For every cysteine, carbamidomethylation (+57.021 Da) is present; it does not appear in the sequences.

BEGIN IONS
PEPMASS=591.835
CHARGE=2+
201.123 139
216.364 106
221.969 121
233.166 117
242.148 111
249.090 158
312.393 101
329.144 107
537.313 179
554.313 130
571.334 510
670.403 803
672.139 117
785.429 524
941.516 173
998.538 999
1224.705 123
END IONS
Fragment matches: 571.334 = y4, 670.403 = y5, 785.429 = y6, 941.516 = y8, 998.538 = y9, 242.148 = b3, 554.313 = y4-NH3, 329.144 = internal-GGVD
Best match: ALGGVDVPWIR
Posterior probability: 99%
Calculated mass: 1181.6557 Da; Explained intensity: 74%; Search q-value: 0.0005; Protein: Ribosomal protein uS12 methylthiotransferase RimO (rimO, B1XPZ7); Order taken from the database: A1-L2, G4-V5, P8-R11

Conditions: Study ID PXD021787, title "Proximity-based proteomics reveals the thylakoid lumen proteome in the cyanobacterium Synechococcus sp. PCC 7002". Species listed for the study: Synechococcus sp. and Picosynechococcus sp. PCC 7002. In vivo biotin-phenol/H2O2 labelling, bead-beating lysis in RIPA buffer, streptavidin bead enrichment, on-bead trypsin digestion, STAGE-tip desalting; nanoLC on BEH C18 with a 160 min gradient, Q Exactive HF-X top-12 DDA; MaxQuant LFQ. Recorded for this sample: strain: PCC 7002; material: cells; medium: A+ medium, 37 °C, continuous light; treatment: biotin-phenol 2.5 mM 30 min then H2O2 10 mM 1 min (APEX2 labelling); extract: streptavidin enrichment of biotinylated proteins, on-bead trypsin digest. The digesting enzyme was trypsin. What were the spectra measured on? Q Exactive HF-X. Fragments with a clear isotope pattern were recalculated as singly charged ions.